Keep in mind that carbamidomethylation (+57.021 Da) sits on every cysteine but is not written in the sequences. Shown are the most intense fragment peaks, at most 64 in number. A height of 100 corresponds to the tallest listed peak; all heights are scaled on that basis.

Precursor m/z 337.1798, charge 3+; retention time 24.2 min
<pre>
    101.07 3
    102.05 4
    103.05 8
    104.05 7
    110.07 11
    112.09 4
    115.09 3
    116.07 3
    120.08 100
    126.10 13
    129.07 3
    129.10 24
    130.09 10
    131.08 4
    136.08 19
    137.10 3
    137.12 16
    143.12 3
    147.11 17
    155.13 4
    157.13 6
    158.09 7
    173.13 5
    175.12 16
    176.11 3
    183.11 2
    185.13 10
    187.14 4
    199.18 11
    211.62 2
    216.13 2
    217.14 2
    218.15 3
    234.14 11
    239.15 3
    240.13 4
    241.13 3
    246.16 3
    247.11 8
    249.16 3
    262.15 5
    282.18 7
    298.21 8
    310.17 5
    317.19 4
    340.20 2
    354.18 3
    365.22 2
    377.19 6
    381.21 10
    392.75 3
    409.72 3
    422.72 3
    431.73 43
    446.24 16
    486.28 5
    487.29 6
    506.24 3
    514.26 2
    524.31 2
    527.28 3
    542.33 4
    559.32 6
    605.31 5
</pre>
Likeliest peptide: FTRVEMAR
Match probability: 99%
PTMs: none
Formula: C43H72N14O12S
Error: +0.1 ppm
Backbone bonds with an ion: 7 of 7
Stretches of unproven order: none
Assigned peaks: 102.05 = immonium E, 104.05 = immonium M, 112.09 = immonium R-NH3, 120.08 = immonium F, 158.09 = y(1)-NH3, 175.12 = y(1), 246.16 = y(2), 377.19 = y(3), 381.21 = y(6) 2+, 422.72 = y(7)-H2O 2+, 431.73 = y(7) 2+, 486.28 = b(4)-H2O, 506.24 = y(4), 605.31 = y(5)

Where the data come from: Species of origin: Homo sapiens. Recorded for this sample: material: UPS1 protein standard spike-in; dose: 100 fmol UPS1; method: Q Exactive shotgun LC-MS/MS. Proteolysis was carried out with trypsin. Frag. method: HCD.